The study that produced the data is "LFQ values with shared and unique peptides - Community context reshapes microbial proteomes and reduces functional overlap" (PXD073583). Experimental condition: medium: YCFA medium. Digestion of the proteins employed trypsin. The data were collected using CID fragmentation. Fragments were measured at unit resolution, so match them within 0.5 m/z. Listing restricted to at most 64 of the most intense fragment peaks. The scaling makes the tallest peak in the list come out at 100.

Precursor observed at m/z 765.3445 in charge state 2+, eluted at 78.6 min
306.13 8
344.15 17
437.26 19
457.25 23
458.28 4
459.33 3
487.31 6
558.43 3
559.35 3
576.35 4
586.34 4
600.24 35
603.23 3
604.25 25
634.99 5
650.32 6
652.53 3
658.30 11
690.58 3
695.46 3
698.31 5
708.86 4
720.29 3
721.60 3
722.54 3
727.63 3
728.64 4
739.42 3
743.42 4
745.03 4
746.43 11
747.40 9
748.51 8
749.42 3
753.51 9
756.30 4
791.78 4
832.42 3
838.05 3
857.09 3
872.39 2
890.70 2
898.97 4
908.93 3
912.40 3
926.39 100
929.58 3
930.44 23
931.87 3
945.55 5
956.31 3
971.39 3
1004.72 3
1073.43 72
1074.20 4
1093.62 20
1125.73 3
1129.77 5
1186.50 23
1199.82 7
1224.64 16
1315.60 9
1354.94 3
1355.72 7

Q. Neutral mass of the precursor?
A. It is 1528.674 Da, since (m/z − 1.00728) × 2 gives that value.

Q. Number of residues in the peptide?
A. Length: 11 residues.

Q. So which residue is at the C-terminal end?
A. The residue is arginine (R).

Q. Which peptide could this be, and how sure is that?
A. DVELFYYYMMR (prob. 99%)

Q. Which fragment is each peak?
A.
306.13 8 y2
344.15 17 b3
437.26 19 y3
457.25 23 b4
458.28 4 b4 M+1
459.33 3 ?
487.31 6 ?
558.43 3 ?
559.35 3 ?
576.35 4 a5
586.34 4 b5-H2O
600.24 35 y4
603.23 3 ?
604.25 25 b5
634.99 5 ?
650.32 6 ?
652.53 3 ?
658.30 11 y9^2
690.58 3 ?
695.46 3 ?
698.31 5 ?
708.86 4 ?
720.29 3 ?
721.60 3 ?
722.54 3 ?
727.63 3 ?
728.64 4 ?
739.42 3 a6
743.42 4 ?
745.03 4 ?
746.43 11 ?
747.40 9 ?
748.51 8 ?
749.42 3 ?
753.51 9 ?
756.30 4 precursor-H2O^2
791.78 4 ?
832.42 3 ?
838.05 3 ?
857.09 3 ?
872.39 2 ?
890.70 2 ?
898.97 4 ?
908.93 3 ?
912.40 3 b7-H2O
926.39 100 y6
929.58 3 ?
930.44 23 b7
931.87 3 ?
945.55 5 ?
956.31 3 ?
971.39 3 ?
1004.72 3 ?
1073.43 72 y7
1074.20 4 ?
1093.62 20 b8
1125.73 3 ?
1129.77 5 ?
1186.50 23 y8
1199.82 7 ?
1224.64 16 b9
1315.60 9 y9
1354.94 3 ?
1355.72 7 b10